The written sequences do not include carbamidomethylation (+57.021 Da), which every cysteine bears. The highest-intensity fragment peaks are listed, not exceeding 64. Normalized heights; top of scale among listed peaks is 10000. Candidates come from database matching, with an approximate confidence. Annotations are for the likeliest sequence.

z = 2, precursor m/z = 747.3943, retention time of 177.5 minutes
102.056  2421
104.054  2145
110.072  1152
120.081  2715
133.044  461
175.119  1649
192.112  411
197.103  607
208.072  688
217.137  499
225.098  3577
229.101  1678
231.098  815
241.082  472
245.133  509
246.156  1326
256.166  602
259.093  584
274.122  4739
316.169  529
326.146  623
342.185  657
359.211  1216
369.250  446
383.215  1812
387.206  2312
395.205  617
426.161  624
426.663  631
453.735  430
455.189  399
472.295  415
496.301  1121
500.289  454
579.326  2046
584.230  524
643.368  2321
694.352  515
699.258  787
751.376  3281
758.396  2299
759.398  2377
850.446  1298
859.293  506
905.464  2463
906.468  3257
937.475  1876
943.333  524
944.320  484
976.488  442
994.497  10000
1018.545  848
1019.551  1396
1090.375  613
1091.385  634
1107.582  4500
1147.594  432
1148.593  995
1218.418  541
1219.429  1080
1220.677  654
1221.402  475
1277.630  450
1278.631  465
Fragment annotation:
y1	175.12
y3	395.21
y5	579.33
y6	694.35
y7	751.38
y8	850.45
y9	937.48
y10	994.50
y11	1107.58
y12	1220.68
b3	274.12
b4	387.21
b5	500.29
y10-H2O	976.49
a4	359.21
a5	472.30
internal-ML-CO	217.14
internal-ML	245.13
internal-AML	316.17
Imm-M	104.05
Match: AAMLLGSVGDALGYR, probability 99%
PTMs: none
Elemental formula: C65H108N18O20S
Monoisotopic mass: 1492.7708 Da
Precursor error: +2.2 ppm
Share of listed intensity explained: 45%
Bonds covered: 10 of 14
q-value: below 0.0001
From protein: Inactive ADP-ribosyltransferase ARH2 (ADPRHL1, Q8NDY3)
Observed mass: 1492.774 Da

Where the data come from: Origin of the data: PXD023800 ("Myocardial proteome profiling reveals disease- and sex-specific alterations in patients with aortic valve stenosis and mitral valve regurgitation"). Sample: Homo sapiens. Recorded for this sample: run type: pooled QC; method: Q Exactive HF-X, label-free data-dependent acquisition, unfractionated. Proteolysis was carried out with trypsin. Frag. method: HCD.